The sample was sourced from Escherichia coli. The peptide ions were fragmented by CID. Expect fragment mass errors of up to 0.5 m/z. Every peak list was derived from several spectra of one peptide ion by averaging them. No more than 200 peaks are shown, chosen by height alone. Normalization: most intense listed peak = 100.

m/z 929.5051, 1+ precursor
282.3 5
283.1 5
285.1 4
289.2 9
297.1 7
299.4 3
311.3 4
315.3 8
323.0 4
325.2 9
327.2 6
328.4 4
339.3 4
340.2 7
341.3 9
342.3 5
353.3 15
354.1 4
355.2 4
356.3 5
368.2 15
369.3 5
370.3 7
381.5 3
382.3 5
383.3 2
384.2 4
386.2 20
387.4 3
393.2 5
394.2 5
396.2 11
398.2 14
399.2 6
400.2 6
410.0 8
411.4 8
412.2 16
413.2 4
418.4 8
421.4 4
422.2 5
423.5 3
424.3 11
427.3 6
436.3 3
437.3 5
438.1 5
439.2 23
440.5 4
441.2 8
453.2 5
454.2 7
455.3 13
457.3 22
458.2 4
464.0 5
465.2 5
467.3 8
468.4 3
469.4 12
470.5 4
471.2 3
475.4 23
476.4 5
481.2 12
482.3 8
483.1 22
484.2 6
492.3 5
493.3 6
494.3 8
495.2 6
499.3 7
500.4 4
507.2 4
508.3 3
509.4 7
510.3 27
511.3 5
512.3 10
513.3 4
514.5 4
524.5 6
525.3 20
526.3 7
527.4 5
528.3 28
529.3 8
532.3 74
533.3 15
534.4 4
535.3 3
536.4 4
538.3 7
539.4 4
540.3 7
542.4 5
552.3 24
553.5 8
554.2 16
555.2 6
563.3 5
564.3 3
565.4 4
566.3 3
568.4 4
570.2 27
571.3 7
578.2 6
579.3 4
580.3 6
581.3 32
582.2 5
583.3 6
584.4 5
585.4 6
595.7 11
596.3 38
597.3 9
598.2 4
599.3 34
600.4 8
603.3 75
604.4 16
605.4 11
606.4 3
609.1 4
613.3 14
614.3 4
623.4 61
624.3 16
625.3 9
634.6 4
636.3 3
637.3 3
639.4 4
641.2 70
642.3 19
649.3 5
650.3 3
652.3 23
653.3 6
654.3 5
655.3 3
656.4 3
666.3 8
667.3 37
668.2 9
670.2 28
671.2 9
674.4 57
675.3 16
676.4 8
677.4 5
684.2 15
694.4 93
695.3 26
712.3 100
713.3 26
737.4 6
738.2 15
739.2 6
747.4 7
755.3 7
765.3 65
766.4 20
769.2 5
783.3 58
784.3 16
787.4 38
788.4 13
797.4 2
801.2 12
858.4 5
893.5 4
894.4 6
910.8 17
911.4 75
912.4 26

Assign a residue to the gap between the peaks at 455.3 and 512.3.
Observed 57.0, residue mass 57.0, matched to glycine (G).

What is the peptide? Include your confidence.
AALAAGGEAAK (almost certain)

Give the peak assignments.
y3 289.2
b5 398.2
b6 455.3
y5-18 457.3
y5-18 M+1 458.2
b7-18 494.3
b7 512.3
b7 M+1 513.3
y6 532.3
y6 M+1 533.3
y7 603.3
y7 M+1 604.4
a8 613.3
b8-18 623.4
b8-18 M+1 624.3
b8 641.2
b8 M+1 642.3
y8 674.4
y8 M+1 675.3
b9-18 694.4
b9-18 M+1 695.3
b9 712.3
b9 M+1 713.3
b10-18 765.3
b10-18 M+1 766.4
b10 783.3
b10 M+1 784.3
y9 787.4
y9 M+1 788.4
precursor-18 911.4